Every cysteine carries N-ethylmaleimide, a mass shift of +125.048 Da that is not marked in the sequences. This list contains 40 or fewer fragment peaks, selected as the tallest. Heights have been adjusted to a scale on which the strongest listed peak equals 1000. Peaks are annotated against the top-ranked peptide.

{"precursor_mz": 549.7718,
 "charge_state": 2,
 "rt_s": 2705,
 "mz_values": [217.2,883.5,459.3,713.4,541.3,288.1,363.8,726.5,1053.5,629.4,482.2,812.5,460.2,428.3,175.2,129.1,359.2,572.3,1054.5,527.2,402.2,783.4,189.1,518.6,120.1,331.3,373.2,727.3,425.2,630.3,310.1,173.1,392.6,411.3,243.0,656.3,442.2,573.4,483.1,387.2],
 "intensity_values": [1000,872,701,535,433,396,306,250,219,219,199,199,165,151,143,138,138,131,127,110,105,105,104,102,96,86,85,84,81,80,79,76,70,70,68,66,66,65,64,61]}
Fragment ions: y1 = 175.2, a2 = 288.1, y3 = 331.3, y8 2+ = 363.8, b3 = 373.2, y4 = 402.2, y5 = 459.3, y5 13C = 460.2, b5 = 527.2, y6 = 572.3, y6 13C = 573.4, y7 = 629.4, y7 13C = 630.3, y8 = 726.5, y8 13C = 727.3, y9 = 783.4
Match: CSGPGLGAGVR - 99%
Modified residues: only the fixed ones; Calculated monoisotopic mass: 1097.5288 Da; Error: +0.2 ppm; Explained intensity: 38%; From protein: Filamin-C (FLNC, Q14315); Location: 1448-1458; Taxon: Homo sapiens; Measured neutral mass: 1097.529 Da; Stretches of unproven order: C1-S2, G9-V10

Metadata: Organisms in this study: Homo sapiens and Mus musculus. The protease used was trypsin. MS instrument: Orbitrap Fusion Lumos | fragmentation: HCD. Fragment tolerance: 0.5 m/z.